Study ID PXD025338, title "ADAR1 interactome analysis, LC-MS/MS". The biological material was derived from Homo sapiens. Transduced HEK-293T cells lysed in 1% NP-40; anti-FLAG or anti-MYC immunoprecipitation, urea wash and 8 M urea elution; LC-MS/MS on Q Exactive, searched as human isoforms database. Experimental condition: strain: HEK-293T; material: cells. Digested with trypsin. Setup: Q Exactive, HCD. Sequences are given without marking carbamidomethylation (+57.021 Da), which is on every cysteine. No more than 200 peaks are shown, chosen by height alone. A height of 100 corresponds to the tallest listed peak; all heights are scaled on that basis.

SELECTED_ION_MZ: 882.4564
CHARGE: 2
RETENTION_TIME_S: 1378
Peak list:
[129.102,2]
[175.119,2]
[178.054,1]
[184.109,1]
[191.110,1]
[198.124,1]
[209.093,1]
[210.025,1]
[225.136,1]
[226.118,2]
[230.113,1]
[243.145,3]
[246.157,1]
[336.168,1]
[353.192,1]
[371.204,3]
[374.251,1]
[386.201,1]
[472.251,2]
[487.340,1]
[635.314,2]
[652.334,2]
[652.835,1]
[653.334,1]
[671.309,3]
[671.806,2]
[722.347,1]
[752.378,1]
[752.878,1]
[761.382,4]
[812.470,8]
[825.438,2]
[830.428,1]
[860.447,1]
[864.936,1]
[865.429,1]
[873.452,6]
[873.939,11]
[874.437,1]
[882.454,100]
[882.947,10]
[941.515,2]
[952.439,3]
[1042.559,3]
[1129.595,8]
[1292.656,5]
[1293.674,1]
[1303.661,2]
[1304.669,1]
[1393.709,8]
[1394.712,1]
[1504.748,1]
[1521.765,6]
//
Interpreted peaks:
ion	m/z
y(1)	175.12
y(2)	246.16
y(3)	374.25
y(4)	487.34
y(7)	812.47
y(8)	941.52
y(9)	1042.56
y(10)	1129.60
y(11)	1292.66
y(12)	1393.71
y(13)	1521.77
y(13)++	761.38
y(14)++	825.44
b(2)	243.15
b(3)	371.20
b(4)	472.25
b(5)	635.31
b(6)	722.35
b(8)	952.44
y(13)-NH3	1504.75
y(13)-H2O++	752.38
y(13)-NH3++	752.88
b(2)-H2O	225.14
b(2)-NH3	226.12
b(3)-H2O	353.19
precursor-H2O++	873.45
precursor-NH3++	873.94
precursor++	882.45
internal-QT	230.11
precursor-NH3++ iso1	874.44
precursor++ iso1	882.95
y(12) iso1	1394.71
First choice: NKQTYSTEPNNLKAR (prob. 0.99)
Mods: none; Calculated mass: 1762.8962 Da; Mass error: +1.2 ppm; Share of listed intensity explained: 90%; Cleavages seen: 12 of 14; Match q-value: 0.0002; Organism: Homo sapiens; Observed mass: 1762.898 Da